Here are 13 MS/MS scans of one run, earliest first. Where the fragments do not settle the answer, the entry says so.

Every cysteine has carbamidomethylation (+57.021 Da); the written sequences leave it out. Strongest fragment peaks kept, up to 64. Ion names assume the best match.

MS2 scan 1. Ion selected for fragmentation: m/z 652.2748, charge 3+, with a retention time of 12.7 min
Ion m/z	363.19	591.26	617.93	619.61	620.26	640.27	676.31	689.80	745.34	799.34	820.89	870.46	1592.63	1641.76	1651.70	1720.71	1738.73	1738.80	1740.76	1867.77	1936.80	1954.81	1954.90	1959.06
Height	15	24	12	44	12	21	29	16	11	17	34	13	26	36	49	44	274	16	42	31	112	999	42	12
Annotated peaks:
363.19  y3 +SEK
676.31  y6 +PSE
689.80  y11++
1651.70  y14 +GTD
1738.73  y15 +S
1867.77  y16 +E
1592.63  b14
745.34  y7-H3PO4
1720.71  y15-H2O
820.89  y15-H3PO4++
591.26  b11-H3PO4++
619.61  precursor-H3PO4+++
1954.81  precursor
Candidates:
1. SESGTDLREHS(ph)PSESEK - 90%
Mass error: +3.7 ppm | Source protein: Transcriptional repressor NF-X1 (NFX1, Q12986)

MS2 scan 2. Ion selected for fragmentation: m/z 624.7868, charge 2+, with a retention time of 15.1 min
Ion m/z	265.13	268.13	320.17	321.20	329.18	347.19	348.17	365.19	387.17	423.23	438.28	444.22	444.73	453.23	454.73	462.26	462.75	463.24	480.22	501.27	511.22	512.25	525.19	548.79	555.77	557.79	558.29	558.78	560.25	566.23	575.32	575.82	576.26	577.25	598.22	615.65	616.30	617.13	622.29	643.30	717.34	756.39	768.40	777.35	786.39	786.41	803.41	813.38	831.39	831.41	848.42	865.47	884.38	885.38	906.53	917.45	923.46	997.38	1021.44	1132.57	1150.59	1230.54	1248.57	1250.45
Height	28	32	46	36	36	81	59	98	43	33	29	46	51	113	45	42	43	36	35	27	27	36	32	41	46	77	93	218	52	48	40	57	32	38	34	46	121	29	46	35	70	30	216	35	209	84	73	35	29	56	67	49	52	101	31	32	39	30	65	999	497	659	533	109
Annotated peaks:
884.38  y8
1021.44  y9 +H
511.22  y9++
365.19  b3 +QVH
848.42  b8
786.39  y8-H3PO4
923.46  y9-H3PO4
348.17  b3-NH3
560.25  b5-NH3
717.34  b7-H2O
831.39  b8-NH3
917.45  b9-H2O
1248.57  precursor
Candidates:
1. QVHPDTGISS(ph)K - 45%
2. QVHPDTGIS(ph)SK - 40%
Positional isomers that this scan does not fully resolve.

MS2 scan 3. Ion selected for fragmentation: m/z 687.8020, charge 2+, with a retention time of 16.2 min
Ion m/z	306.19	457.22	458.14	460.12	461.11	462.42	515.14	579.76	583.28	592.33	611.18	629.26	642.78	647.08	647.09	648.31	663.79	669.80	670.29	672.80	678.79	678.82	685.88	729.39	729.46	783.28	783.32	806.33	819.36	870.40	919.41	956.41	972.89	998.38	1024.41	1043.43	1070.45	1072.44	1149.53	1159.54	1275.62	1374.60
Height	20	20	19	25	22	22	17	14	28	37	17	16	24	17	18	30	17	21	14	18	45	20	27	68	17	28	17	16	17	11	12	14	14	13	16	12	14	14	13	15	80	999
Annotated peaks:
592.33  y6
729.39  y7 +H
579.76  y10++ +Y(ph)SV
460.12  b3 +SEY(ph)
783.28  b6 +SVH
678.79  precursor-H2O++
1374.60  precursor
Candidates:
1. SEY(ph)SVHSSLASK - 85%
Mass error: +2.2 ppm | Source protein: Mitotic checkpoint serine/threonine-protein kinase BUB1 (BUB1, O43683)

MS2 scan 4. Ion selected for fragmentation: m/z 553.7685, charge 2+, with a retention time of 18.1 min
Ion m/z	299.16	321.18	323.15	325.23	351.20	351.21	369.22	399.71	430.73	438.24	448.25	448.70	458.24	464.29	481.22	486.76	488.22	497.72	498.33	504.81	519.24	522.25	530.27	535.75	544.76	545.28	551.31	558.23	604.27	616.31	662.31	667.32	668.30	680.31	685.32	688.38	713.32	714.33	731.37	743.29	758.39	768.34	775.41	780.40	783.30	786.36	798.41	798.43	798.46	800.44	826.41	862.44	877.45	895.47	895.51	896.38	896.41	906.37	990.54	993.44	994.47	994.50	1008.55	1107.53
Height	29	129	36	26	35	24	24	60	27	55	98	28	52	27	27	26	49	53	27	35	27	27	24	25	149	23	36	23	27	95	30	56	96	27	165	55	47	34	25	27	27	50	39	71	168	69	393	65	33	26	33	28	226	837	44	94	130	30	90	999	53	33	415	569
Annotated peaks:
321.18  y3 +SSK
458.24  y4 +H
616.31  y6 +AS
783.30  y7 +S(ph)
896.38  y8 +I
448.70  y8++
993.44  y9 +P
786.36  b7
685.32  y7-H3PO4
798.41  y8-H3PO4
399.71  y8-H3PO4++
895.47  y9-H3PO4
488.22  y9-H2O++
464.29  b5-H3PO4
551.31  b6-H3PO4
688.38  b7-H3PO4
768.34  b7-H2O
775.41  b8-H3PO4
862.44  b9-H3PO4
544.76  precursor-H2O++
Candidates:
1. LPIS(ph)ASHSSK - 95%
Mass error: +5.0 ppm | Source protein: Nuclear pore complex protein Nup98-Nup96 (NUP98, P52948)

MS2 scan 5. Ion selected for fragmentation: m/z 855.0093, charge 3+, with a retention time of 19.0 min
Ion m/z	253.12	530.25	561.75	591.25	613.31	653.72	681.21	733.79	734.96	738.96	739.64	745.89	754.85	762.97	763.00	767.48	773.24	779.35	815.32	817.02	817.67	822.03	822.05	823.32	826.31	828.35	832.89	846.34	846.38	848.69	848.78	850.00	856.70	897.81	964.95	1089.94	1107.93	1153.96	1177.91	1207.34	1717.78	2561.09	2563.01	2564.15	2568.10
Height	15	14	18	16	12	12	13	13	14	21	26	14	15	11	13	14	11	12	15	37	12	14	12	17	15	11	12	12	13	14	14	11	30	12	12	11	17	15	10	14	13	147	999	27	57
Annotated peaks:
826.31  y12++
1107.93  b17++
2563.01  precursor
Candidates:
1. DYAPPPRDY(ph)TYRDY(ph)GHSSSR - 10%
2. DYAPPPRDYTY(ph)RDY(ph)GHSSSR - 10%
3. DYAPPPRDY(ph)TY(ph)RDYGHSSSR - 5%
Positional isomers that this scan does not fully resolve.

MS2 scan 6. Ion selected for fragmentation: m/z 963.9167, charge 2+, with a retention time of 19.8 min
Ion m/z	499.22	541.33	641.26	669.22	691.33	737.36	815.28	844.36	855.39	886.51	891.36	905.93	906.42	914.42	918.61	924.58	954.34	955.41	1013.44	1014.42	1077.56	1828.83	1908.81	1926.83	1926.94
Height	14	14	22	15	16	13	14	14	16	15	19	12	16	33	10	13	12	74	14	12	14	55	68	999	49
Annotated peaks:
641.26  y5
914.42  b8
955.41  precursor-NH3++
1926.83  precursor
Candidates:
1. NSNFSVQHPSSTS(ph)PTEK - 45%
2. NSNFSVQHPSSTSPT(ph)EK - 5%
Positional isomers that this scan does not fully resolve.

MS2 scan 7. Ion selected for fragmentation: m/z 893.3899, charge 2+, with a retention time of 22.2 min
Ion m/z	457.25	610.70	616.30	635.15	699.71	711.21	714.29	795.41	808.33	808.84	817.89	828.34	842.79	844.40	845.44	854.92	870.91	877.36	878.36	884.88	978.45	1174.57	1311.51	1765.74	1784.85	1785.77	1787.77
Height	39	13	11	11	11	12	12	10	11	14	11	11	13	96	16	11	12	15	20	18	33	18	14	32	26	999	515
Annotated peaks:
457.25  y4
978.45  y9
1174.57  y11 +PV
808.33  b7
877.36  b8-H3PO4
1311.51  b12-H2O
844.40  precursor-H3PO4++
884.88  precursor-NH3++
1785.77  precursor
Candidates:
1. RNSSS(ph)PVS(ph)PASVPGQR - 45%
2. RNSS(ph)SPVS(ph)PASVPGQR - 15%
3. RNS(ph)SSPVS(ph)PASVPGQR - 15%
4. RNSSS(ph)PVSPAS(ph)VPGQR - 5%
Positional isomers that this scan does not fully resolve.
Source protein: Probable E3 ubiquitin-protein ligase IRF2BPL (IRF2BPL, Q9H1B7)

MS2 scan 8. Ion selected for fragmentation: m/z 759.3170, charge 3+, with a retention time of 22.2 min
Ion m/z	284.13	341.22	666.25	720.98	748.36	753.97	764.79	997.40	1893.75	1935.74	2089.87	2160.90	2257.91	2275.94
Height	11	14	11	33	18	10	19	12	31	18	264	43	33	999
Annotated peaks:
341.22  y3 +PPK
764.79  y13++
1893.75  y16 +DHL
2089.87  y18 +PV
2160.90  y19 +A
720.98  y19+++
284.13  b3 +DAP
748.36  b7
1935.74  b17
2275.94  precursor
Candidates:
1. DAPVDHLGTEHCY(ph)DSSAPPK - 75%
2. DAPVDHLGTEHCYDS(ph)SAPPK - 5%
3. DAPVDHLGTEHCYDSS(ph)APPK - 5%
Positional isomers that this scan does not fully resolve.
Source protein: Endonuclease III-like protein 1 (NTHL1, P78549)

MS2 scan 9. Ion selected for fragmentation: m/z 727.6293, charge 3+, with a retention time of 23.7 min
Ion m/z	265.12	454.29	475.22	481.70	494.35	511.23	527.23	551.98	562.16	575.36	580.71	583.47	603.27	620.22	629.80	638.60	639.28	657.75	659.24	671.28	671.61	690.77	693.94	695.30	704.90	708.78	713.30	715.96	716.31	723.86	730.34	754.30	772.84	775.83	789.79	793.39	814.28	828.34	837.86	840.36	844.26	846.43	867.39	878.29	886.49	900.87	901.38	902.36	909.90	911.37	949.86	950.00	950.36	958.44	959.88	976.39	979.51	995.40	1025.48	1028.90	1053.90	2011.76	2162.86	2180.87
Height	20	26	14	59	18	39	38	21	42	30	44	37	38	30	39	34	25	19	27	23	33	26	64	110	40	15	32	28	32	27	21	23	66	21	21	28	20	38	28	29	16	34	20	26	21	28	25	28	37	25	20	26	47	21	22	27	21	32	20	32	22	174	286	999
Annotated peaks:
603.27  y5
867.39  y7 +TY
511.23  y9++ +PG
772.84  y13++
693.94  y16+++ +YY(ph)E
265.12  b2 +TY
580.71  b8++
657.75  b10++ +PG
789.79  b12++ +TY
671.28  y11-NH3++
723.86  y13-H3PO4++
909.90  y15-H3PO4++
949.86  y15-H2O++
950.36  y15-NH3++
620.22  b9-H2O++
911.37  b15-H3PO4++
2180.87  precursor
Candidates:
1. TYY(ph)ESVRT(ph)PGTYPEDSR - 55%
2. TYY(ph)ES(ph)VRTPGTYPEDSR - 25%
Positional isomers that this scan does not fully resolve.
Source protein: Msx2-interacting protein (SPEN, Q96T58)

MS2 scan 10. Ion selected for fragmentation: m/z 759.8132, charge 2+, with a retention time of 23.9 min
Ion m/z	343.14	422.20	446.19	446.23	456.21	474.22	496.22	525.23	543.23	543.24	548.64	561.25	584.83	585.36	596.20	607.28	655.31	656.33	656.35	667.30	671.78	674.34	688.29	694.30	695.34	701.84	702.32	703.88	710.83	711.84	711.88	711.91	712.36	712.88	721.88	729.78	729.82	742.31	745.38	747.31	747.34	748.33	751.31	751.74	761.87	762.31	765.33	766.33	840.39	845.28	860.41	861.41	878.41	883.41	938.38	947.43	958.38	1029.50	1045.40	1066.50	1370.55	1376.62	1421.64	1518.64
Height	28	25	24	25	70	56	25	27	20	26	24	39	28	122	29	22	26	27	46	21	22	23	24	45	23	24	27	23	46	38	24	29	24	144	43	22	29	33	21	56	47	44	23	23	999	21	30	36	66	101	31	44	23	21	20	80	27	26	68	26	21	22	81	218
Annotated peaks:
845.28  y7
958.38  y8 +I
1045.40  y9 +S
474.22  b5
561.25  b6 +S
674.34  b7 +I
747.31  y7-H3PO4
947.43  y9-H3PO4
671.78  y12-H2O++
456.21  b5-H2O
543.24  b6-H2O
656.33  b7-H2O
710.83  precursor-H3PO4++
751.31  precursor-NH3++
Candidates:
1. ASSDLSIASS(ph)EEDK - 45%
2. ASSDLSIAS(ph)SEEDK - 45%
Positional isomers that this scan does not fully resolve.
Source protein: STE20-like serine/threonine-protein kinase (SLK, Q9H2G2)

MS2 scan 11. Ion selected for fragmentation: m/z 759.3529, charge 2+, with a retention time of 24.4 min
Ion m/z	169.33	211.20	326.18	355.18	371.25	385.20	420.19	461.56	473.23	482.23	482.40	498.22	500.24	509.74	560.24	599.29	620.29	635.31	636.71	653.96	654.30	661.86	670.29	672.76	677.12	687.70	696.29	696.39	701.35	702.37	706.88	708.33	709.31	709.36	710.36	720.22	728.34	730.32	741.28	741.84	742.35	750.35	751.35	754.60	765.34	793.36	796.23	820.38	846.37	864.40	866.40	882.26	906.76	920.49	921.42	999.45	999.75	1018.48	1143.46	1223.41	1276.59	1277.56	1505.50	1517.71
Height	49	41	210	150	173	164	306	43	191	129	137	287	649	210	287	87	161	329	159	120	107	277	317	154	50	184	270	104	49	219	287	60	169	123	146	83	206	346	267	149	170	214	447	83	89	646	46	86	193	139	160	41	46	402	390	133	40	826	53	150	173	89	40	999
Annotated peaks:
371.25  y3 +PVR
793.36  y7
864.40  y8 +A
921.42  y9 +G
1018.48  y10 +P
509.74  y10++
500.24  b4
654.30  b6 +PG
920.49  y10-H3PO4
482.23  b4-H2O
708.33  b7-NH3
765.34  b8-NH3
866.40  b9-NH3
710.36  precursor-H3PO4++
750.35  precursor-H2O++
1517.71  precursor
Candidates:
1. QLEEPGAGTPS(ph)PVR - 80%
2. QLEEPGAGT(ph)PSPVR - 10%
Positional isomers that this scan does not fully resolve.

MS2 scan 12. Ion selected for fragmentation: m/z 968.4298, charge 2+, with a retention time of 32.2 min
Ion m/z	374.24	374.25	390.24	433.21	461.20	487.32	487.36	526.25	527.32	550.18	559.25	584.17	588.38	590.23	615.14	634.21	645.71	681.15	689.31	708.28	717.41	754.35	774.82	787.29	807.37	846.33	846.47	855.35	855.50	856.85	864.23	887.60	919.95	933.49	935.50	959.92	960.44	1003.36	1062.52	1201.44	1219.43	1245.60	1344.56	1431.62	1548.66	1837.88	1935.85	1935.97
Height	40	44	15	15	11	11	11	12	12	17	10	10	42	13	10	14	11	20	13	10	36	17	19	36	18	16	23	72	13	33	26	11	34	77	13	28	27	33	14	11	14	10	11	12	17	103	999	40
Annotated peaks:
374.24  y3 +QVK
487.32  y4 +L
588.38  y5 +T
717.41  y6 +E
846.47  y7 +E
933.49  y8 +S
1062.52  y9 +E
855.35  y14++
390.24  b3 +IIY
787.29  b6 +DS(ph)D
1003.36  b8 +SE
1219.43  b10 +SE
846.33  y14-H2O++
689.31  b6-H3PO4
1201.44  b10-H2O
959.92  precursor-NH3++
1935.85  precursor
Candidates:
1. IIYDS(ph)DSESEETLQVK - 50%
2. IIYDSDS(ph)ESEETLQVK - 35%
3. IIY(ph)DSDSESEETLQVK - 10%
Positional isomers that this scan does not fully resolve.
Source protein: Replication factor C subunit 1 (RFC1, P35251)

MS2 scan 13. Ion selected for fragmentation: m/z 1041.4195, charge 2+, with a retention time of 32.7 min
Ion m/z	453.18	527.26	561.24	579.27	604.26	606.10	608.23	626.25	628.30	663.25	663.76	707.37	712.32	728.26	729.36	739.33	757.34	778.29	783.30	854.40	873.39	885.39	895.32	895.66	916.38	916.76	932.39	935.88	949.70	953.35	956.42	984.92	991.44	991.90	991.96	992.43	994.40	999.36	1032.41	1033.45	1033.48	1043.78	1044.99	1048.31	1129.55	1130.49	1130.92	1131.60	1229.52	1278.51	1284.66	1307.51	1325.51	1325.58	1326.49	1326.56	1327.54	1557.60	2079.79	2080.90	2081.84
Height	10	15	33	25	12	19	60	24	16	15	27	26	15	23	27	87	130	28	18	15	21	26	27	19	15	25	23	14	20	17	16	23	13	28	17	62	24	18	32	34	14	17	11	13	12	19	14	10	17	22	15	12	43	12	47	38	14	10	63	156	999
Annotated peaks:
561.24  y4
873.39  y7 +PQS
1325.51  y11
663.25  y11++
778.29  y13++ +TE
916.38  y15++ +YL
527.26  b4
628.30  b5 +T
757.34  b6 +E
854.40  b7 +P
1130.49  y10-H3PO4
1307.51  y11-H2O
739.33  b6-H2O
992.43  precursor-H3PO4++
1032.41  precursor-H2O++
2081.84  precursor
Candidates:
1. YSYLTEPGMS(ph)PQSPCER - 60%
2. YSYLTEPGMSPQS(ph)PCER - 30%
Positional isomers that this scan does not fully resolve.

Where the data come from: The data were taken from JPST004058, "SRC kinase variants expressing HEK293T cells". In terms of species, the sample is from Homo sapiens. Sample conditions: strain: HEK293T; material: cell lysate; extract: TiO2 phosphopeptide enrichment. Proteolysis: trypsin.